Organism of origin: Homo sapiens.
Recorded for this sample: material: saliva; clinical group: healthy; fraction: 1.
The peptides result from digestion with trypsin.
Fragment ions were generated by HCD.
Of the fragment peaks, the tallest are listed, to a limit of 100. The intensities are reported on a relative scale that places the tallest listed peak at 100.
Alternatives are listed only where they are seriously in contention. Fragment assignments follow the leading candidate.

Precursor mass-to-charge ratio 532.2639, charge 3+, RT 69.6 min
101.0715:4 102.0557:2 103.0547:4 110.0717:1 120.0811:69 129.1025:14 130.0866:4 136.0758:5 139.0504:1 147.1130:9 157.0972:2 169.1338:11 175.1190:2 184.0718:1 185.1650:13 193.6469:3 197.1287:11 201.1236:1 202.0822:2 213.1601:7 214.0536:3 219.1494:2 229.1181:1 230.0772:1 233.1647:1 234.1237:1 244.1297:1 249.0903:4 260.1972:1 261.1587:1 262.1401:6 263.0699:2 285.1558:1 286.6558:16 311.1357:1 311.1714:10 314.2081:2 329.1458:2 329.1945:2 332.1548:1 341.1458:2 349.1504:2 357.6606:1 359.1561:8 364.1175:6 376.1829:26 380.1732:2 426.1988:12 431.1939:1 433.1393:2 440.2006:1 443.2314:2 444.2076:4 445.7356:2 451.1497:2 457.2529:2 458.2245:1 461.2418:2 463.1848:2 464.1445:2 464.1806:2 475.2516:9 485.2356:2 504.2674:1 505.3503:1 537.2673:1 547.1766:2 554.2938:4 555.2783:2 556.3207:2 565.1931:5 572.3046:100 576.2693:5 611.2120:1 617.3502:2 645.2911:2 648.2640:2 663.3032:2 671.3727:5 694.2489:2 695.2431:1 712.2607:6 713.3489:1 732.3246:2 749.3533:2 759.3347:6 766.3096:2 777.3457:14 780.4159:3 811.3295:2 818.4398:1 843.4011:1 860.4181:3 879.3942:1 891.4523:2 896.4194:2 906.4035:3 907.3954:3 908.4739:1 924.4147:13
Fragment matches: 147.1130 (y1 +K); 262.1401 (y2 +D); 376.1829 (y3 +N); 475.2516 (y4 +V); 572.3046 (y5 +P); 286.6558 (y5++); 671.3727 (y6 +V); 818.4398 (y7 +F); 213.1601 (b2 +IV); 314.2081 (b3 +T); 461.2418 (b4 +M[Oxidation]); 576.2693 (b5 +D); 663.3032 (b6 +S); 777.3457 (b7 +N); 924.4147 (b8 +F); 129.1025 (y1-H2O); 130.0866 (y1-NH3); 244.1297 (y2-H2O); 359.1561 (y3-NH3); 458.2245 (y4-NH3); 554.2938 (y5-H2O); 555.2783 (y5-NH3); 443.2314 (b4-H2O); 645.2911 (b6-H2O); 713.3489 (b7-CH4SO); 759.3347 (b7-H2O); 860.4181 (b8-CH4SO); 906.4035 (b8-H2O); 907.3954 (b8-NH3); 185.1650 (a2); 749.3533 (a7); 896.4194 (a8); 169.1338 (int VP-CO); 184.0718 (int SN-H2O); 197.1287 (int VP); 201.1236 (int VT); 202.0822 (int SN); 230.0772 (int ND); 249.0903 (int TM[Oxidation]); 263.0699 (int M[Oxidation]D); 311.1714 (int PVN); 329.1458 (int VND); 349.1504 (int SNF); 364.1175 (int TM[Oxidation]D); 426.1988 (int PVND); 451.1497 (int TM[Oxidation]DS); 463.1848 (int VTM[Oxidation]D); 464.1445 (int M[Oxidation]DSN); 464.1806 (int DSNF); 120.0811 (imm F)
Best candidate: IVTM[Oxidation]DSNFVPVNDK
P(correct): 0.99
Modifications: oxidation on M4 | Molecular formula: C69H111N17O24S | Calculated mass: 1593.7709 Da | Error: -0.6 ppm | Bonds covered: 12 of 13 | From protein: Alpha-2-macroglobulin-like protein 1 (A2ML1, A8K2U0) | Position in protein: 141-154 | Protein's organism: Homo sapiens | Order taken from the database: I1-V2